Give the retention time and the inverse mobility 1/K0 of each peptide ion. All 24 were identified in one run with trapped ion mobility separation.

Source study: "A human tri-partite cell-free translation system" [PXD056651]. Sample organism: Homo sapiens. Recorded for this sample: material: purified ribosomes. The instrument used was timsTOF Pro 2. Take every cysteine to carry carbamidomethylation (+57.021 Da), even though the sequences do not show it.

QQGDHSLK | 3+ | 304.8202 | 7.4 min | 0.657
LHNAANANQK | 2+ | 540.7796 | 6.4 min | 0.829
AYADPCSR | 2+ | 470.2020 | 14.1 min | 0.807
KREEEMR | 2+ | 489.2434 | 2.7 min | 0.813
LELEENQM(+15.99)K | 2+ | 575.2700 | 24.9 min | 0.868
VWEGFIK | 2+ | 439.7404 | 62.6 min | 0.803
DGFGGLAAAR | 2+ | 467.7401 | 47.5 min | 0.809
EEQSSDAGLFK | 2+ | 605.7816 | 36.0 min | 0.910
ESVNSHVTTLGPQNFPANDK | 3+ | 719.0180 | 51.0 min | 0.899
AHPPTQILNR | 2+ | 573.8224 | 27.9 min | 0.883
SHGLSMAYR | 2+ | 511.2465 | 23.3 min | 0.846
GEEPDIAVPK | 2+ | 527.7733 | 44.3 min | 0.850
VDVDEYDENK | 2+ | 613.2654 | 27.2 min | 0.898
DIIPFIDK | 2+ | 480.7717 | 86.1 min | 0.797
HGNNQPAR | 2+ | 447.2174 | 0.0 min | 0.757
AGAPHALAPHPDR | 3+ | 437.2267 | 15.2 min | 0.739
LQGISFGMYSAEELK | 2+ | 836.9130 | 84.4 min | 1.065
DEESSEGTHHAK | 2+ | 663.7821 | 2.7 min | 0.907
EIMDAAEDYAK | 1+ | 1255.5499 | 47.7 min | 1.540
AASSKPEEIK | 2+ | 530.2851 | 9.5 min | 0.859
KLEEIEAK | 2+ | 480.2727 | 16.3 min | 0.836
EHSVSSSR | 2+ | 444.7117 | 2.2 min | 0.763
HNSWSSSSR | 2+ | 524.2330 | 9.0 min | 0.825
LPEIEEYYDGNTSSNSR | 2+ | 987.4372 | 61.4 min | 1.137